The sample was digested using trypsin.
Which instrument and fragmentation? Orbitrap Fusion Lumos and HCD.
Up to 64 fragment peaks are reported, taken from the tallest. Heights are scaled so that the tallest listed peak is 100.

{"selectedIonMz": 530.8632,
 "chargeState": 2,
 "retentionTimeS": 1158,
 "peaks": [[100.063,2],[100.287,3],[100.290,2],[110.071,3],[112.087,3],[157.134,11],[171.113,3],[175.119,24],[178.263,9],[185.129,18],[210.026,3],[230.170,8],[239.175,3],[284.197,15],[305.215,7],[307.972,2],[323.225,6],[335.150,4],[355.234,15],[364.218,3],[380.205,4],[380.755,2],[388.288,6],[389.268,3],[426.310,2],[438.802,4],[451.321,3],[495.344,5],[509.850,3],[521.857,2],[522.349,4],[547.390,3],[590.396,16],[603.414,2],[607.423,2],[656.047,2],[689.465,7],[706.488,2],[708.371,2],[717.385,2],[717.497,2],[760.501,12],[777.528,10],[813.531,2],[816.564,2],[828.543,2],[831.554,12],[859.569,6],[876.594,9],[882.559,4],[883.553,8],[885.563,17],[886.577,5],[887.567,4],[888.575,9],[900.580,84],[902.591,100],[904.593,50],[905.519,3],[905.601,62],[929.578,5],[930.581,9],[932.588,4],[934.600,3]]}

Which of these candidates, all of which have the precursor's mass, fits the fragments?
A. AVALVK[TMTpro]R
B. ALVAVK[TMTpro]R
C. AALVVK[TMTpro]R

The answer is B.

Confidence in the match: near certain, 99%
Peak identities: y1 at 175.119, b2 at 185.129, y2-NH3 at 590.396, b4 at 355.234, b3 at 284.197, y4-NH3 at 760.501, a2 at 157.134, y4 at 777.528, y5 at 876.594, y3-NH3 at 689.465, intact tag at 305.215, y5-NH3 at 859.569, y6^2+ at 495.344, prec-NH3^2+ at 522.349, y5^2+ at 438.802, y4^2+ at 389.268, imm R-NH3 at 112.087, y3 at 706.488, internal AVK[TMTpro] at 603.414, y4-NH3^2+ at 380.755, prec-H2O^2+ at 521.857, y2 at 607.423